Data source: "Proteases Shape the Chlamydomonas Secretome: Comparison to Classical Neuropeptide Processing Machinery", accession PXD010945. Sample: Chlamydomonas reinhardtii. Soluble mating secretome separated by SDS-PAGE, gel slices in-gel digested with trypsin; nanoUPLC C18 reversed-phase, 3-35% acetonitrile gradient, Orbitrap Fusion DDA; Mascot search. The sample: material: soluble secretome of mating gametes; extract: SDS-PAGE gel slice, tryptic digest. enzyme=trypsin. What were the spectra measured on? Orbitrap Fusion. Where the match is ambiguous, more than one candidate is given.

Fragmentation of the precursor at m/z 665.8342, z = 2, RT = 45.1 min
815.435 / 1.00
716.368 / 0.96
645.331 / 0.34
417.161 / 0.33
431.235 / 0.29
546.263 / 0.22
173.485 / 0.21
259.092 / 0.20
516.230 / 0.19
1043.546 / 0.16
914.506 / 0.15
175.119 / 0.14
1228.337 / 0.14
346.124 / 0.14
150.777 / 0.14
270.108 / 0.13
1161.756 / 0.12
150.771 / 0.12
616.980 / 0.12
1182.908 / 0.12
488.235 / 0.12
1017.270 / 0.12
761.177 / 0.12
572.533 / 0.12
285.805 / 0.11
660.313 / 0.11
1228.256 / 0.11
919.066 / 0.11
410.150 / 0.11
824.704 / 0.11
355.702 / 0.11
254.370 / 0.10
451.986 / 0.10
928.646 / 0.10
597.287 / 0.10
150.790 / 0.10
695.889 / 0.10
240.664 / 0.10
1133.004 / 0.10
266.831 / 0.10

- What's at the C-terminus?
  R (arginine).

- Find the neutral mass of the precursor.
  Applying (m/z − 1.00728) × 2 yields 1329.654 Da.

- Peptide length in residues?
  It has 13 residues.

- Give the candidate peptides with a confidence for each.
  ASEEVVAVDNAAR
How sure: firm

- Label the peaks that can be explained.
    175.119 y(1)
  259.092 int. EE
  270.108 b(3)-H2O
  346.124 int. SEE
  417.161 b(4)
  431.235 y(4)
  488.235 a(5)
  516.230 b(5)
  546.263 y(5)
  597.287 b(6)-H2O
  645.331 y(6)
  716.368 y(7)
  815.435 y(8)
  914.506 y(9)
  1043.546 y(10)

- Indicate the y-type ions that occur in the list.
  y1, y4, y5, y6, y7, y8, y9 and y10.

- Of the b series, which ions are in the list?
  b4 and b5.

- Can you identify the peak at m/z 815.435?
  Identity of m/z 815.435: y(8) - the last 8 residues (VAVDNAAR), charge 1+.